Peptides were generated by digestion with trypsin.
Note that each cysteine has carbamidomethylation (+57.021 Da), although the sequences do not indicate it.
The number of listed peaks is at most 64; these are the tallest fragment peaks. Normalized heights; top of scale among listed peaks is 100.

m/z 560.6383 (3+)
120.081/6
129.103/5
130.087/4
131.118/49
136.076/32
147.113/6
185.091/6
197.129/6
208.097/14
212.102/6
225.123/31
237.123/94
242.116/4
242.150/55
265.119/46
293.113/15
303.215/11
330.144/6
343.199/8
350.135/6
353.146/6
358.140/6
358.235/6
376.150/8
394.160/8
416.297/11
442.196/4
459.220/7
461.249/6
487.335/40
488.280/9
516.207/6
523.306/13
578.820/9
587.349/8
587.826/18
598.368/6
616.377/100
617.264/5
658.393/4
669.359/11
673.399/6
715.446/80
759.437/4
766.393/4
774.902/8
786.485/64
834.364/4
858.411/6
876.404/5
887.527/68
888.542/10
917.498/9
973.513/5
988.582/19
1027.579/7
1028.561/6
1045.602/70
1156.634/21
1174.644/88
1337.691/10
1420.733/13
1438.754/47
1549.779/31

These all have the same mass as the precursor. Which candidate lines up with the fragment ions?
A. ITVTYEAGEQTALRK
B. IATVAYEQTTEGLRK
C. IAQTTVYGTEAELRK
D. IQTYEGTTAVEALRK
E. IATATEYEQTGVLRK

Option D, IQTYEGTTAVEALRK. Matched fragment ions of the b and y series: 4 for A, 3 for B, 4 for C, 17 for D and 3 for E.

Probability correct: 0.99
Interpreted peaks: 129.103 is y1-H2O, 130.087 is y1-NH3, 136.076 is imm Y, 147.113 is y1, 225.123 is b2-NH3, 237.123 is int(TY-CO), 242.150 is b2, 265.119 is int(TY), 293.113 is int(YE), 303.215 is y2, 343.199 is b3, 350.135 is int(YEG), 376.150 is int(TYE-H2O), 394.160 is int(TYE), 416.297 is y3, 487.335 is y4, 523.306 is y10++, 578.820 is y11-H2O++, 587.826 is y11++, 598.368 is y5-H2O, 616.377 is y5, 669.359 is y12++, 715.446 is y6, 774.902 is y14-H2O++, 786.485 is y7, 876.404 is b8-H2O, 887.527 is y8, 988.582 is y9, 1045.602 is y10, 1156.634 is y11-H2O, 1174.644 is y11, 1420.733 is y13-H2O, 1438.754 is y13, 1549.779 is y14-NH3